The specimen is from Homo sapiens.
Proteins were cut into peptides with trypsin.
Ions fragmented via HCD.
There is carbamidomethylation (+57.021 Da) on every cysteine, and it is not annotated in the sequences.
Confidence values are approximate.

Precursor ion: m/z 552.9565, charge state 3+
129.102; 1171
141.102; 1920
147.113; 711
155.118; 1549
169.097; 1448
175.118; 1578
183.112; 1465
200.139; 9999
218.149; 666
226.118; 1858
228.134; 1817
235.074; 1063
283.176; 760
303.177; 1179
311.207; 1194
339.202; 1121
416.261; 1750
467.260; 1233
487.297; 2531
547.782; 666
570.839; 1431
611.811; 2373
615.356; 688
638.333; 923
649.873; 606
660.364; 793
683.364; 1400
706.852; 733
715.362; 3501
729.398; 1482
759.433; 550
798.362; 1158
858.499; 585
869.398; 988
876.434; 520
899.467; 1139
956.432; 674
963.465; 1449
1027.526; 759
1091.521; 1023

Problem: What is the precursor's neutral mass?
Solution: (m/z − 1.00728) × 3 = 1655.848 Da.

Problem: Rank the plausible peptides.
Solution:
#1 NIPAGLQSM[Oxidation]NQALQR (very strong)

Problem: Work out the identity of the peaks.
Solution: a(2) 200.139 | y(13)^2+ 715.362 | y(4) 487.297 | int. PA-CO 141.102 | int. PAG 226.118 | b(2) 228.134 | y(3) 416.261 | y(1) 175.118 | y(6) 729.398 | y(8) 963.465 | int. PA 169.097 | y(13)-CH4SO^2+ 683.364 | int. PAGLQ 467.260 | y(2) 303.177 | y(8)-CH4SO 899.467 | int. IPAG 339.202 | int. SM[Oxidation] 235.074 | y(9) 1091.521 | y(9)-CH4SO 1027.526 | y(13)-NH3^2+ 706.852 | y(5) 615.356 | y(7) 876.434

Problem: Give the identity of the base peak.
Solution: The annotation at m/z 200.139 is a(2), which stands for the first 2 residues (NI), charge 1+, minus CO.

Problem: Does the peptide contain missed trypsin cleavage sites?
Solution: No missed sites.

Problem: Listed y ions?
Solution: y1, y2, y3, y4, y5, y6, y7, y8, y9 and y13.

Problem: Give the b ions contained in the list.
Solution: b2.